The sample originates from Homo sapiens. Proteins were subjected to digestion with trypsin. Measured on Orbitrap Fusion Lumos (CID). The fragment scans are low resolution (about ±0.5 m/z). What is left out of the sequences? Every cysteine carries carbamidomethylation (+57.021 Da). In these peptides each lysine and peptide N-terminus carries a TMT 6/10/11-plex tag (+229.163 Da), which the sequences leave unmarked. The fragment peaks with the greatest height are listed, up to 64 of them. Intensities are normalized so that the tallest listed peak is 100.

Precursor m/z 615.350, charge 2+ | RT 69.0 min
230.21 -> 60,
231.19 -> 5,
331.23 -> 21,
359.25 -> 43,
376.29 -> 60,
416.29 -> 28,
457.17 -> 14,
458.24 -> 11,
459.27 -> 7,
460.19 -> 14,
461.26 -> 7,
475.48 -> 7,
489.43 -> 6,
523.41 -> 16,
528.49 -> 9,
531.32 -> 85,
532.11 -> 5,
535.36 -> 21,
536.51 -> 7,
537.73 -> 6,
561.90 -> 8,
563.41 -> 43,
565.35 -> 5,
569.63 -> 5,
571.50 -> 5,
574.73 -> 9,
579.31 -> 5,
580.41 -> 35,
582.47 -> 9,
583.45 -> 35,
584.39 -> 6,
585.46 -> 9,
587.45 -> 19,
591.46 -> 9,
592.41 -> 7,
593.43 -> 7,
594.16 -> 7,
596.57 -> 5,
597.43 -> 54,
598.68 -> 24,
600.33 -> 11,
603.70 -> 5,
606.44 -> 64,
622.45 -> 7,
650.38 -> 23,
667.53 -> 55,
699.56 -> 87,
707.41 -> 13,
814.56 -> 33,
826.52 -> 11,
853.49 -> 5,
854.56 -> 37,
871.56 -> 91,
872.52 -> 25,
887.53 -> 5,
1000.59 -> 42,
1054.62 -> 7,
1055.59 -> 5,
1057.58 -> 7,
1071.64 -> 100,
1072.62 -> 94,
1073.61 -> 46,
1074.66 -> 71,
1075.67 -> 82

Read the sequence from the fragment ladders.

The precursor ion (m/z 615.350, charge 2+) has a neutral mass of 1228.685 Da.

y series | from C-terminus | start H2O + H+ (19.018):
y1 376.29: +357.27 = K(+229.16)
y2 523.41: +147.12 = F
y3 580.41: +57.00 = G
y4 667.53: +87.12 = S
y5 814.56: +147.03 = F
y6 871.56: +57.00 = G
End of the y ladder to MH+: 358.13 = E with the terminal +229.16

b series from the N-terminal end, starting value H+ (1.007):
b1 359.25: +358.24 = E with the terminal +229.16
b2 416.29: +57.04 = G
b3 563.41: +147.12 = F
b4 650.38: +86.97 = S
b5 707.41: +57.03 = G
b6 854.56: +147.15 = F
From the final b ion to the whole peptide (MH+ minus water): 357.12 = K(+229.16)

With a calculated mass of 1228.686 Da, EGFSGFK is the matched peptide.

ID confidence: 0.99
Peaks accounted for: 376.29 (y1); 523.41 (y2); 580.41 (y3); 667.53 (y4); 814.56 (y5); 871.56 (y6); 359.25 (b1); 416.29 (b2); 563.41 (b3); 650.38 (b4); 707.41 (b5); 854.56 (b6); 853.49 (y6-H2O); 331.23 (a1); 535.36 (a3); 622.45 (a4); 826.52 (a6); 606.44 (prec-H2O²⁺); 872.52 (y6 iso1)